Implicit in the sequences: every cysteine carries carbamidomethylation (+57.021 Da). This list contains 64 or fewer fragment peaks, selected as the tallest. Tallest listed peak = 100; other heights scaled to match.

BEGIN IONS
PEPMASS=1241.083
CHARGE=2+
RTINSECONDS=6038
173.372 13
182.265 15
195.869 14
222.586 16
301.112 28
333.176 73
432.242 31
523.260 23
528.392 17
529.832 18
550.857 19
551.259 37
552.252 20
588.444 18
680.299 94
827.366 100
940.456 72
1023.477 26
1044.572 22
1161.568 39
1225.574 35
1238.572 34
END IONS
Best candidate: DANIHEFITSQPM[+15.9949]GYDTIVGEK (90%)
Mods: oxidation on M13 | Calculated mass: 2480.1530 Da | Protein match: ABCB1 (MEDL_34698, A0A8S3SN35) | Position in protein: 975-996 | Species: Mytilus edulis | Precursor neutral mass: 2480.151 Da
Annotation: y(3) (333.176), y(4) (432.242), y(11) (1225.574), b(3) (301.112), b(5) (551.259), b(6) (680.299), b(7) (827.366), b(8) (940.456), b(9)-H2O (1023.477), b(11)-H2O (1238.572), a(5) (523.260)

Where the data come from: Organism of origin: Mytilus edulis. Sample details: material: digestive gland mitochondria; extract: phosphoprotein enrichment; treatment: hypoxia-reoxygenation (10 min anoxia, 15 min reoxygenation). The protease here was trypsin. Acquired on Q Exactive.